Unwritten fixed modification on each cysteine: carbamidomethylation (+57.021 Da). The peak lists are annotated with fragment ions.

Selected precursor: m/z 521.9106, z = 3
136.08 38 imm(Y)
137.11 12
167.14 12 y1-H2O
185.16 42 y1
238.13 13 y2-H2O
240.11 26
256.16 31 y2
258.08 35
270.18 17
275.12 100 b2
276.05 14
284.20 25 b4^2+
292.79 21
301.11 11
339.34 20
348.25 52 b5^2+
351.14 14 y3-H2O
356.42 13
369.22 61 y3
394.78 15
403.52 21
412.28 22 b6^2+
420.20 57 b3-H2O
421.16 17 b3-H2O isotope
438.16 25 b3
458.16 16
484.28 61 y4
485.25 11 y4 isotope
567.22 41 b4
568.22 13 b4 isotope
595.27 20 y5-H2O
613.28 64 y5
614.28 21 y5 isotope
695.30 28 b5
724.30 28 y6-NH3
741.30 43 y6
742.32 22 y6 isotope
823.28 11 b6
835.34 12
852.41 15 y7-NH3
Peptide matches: {"HHYEQQQEDLAR(+10.01)": "near certain"}
Mods: a heavy SILAC label on R12
Chemical formula: C59[13C]6H96N18[15N]4O23
Bonds covered: 10 of 11
Residues the ladder does not order: none

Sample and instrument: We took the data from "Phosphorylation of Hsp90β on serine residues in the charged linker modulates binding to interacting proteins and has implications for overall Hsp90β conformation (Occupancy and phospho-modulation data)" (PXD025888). The sample comes from Homo sapiens. The mass spectrometer used for acquisition was Orbitrap Fusion. MS2 resolution: low (0.5 m/z tolerance).